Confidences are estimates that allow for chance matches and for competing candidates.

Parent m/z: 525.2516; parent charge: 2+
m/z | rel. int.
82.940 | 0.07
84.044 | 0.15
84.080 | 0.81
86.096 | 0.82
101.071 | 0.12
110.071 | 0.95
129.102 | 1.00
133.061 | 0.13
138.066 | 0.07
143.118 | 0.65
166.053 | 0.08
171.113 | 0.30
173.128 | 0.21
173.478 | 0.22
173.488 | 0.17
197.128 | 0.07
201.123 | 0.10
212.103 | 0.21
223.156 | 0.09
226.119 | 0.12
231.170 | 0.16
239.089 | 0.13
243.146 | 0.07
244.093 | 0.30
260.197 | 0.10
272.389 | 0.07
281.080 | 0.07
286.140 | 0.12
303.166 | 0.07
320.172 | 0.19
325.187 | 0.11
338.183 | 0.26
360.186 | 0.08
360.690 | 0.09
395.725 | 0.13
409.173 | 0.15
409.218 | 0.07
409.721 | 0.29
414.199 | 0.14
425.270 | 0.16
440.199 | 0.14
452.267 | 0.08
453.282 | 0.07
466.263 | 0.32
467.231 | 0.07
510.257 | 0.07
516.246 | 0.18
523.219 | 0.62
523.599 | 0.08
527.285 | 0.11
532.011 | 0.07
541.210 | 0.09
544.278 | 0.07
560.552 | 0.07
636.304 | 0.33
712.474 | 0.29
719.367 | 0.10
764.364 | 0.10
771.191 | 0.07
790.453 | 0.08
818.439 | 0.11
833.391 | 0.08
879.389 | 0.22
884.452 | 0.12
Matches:
  GLDQINKDM(+15.99)	99%
PTMs: oxidation on M9 | Intensity explained: 42% | Bonds covered: 7 of 8 | Source protein: Synaptosomal-associated protein 23 (SNAP23, O00161) | Protein positions: 58-66 | Organism: Homo sapiens
Interpreted peaks: 84.044 Imm-Q-NH3, 84.080 Imm-K-NH3, 86.096 Imm-L/I, 101.071 Imm-Q, 143.118 a2, 166.053 y1, 171.113 b2, 281.080 y2, 286.140 b3, 409.173 y3, 414.199 b4, 440.199 y7^2, 510.257 b5-NH3, 516.246 prec-H2O^2, 523.219 y4, 527.285 b5, 636.304 y5, 764.364 y6, 879.389 y7, 884.452 b8

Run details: Taxon: Homo sapiens. Sample details: run type: fraction series; strain: SK-N-MC expressing HLA-A*02:01; material: cells; health: Ewing sarcoma; treatment: interferon gamma; dose: 100 IU/mL; time: 24 h; extract: HLA class I peptides (bb7.2 immunoprecipitation); fraction: 5. Digestion protocol: none (no protease). Measured on Orbitrap Fusion (HCD).